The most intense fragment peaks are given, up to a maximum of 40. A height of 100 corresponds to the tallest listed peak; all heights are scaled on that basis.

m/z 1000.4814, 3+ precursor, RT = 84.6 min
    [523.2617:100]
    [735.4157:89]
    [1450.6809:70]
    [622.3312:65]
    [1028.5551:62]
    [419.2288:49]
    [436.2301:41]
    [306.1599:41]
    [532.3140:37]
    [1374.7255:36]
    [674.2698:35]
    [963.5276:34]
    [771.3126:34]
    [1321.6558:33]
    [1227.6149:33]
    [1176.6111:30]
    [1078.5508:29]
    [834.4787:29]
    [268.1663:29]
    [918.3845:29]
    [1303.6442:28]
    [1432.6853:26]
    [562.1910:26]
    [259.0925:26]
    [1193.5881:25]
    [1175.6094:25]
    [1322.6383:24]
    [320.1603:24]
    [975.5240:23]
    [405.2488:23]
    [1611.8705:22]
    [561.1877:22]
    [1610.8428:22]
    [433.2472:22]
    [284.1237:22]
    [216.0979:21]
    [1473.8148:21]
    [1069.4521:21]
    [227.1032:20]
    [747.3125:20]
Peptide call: GPEDFGDGGAFPEIHVAQFPLGLGLGDMR (0.90)
Modified residues: none
Elemental formula: C135H199N35O41S
Backbone bonds with an ion: 8 of 28
Precursor neutral mass: 2998.422 Da
Matched peaks: y(10) (1028.5551), y(2) (306.1599), y(13) (1374.7255), y(24)++ (1227.6149), y(11) iso1 (1176.6111), internal PLG (268.1663), y(11) (1175.6094), y(18)++ (975.5240), y(15) (1610.8428), b(3) (284.1237)
Probable second peptide in the scan: ITAFVPNDGC(cam)LNFVEENDEVLVSGFGR/3 at m/z 1000.15, with b(4) (433.2472), y(4) (436.2301), y(5) (523.2617), b(5) (532.3140), y(6) (622.3312), y(7) (735.4157), y(8) (834.4787), y(9) (963.5276), y(10) (1078.5508), y(13) (1450.6809)

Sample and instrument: Digested with trypsin. Acquired with HCD fragmentation.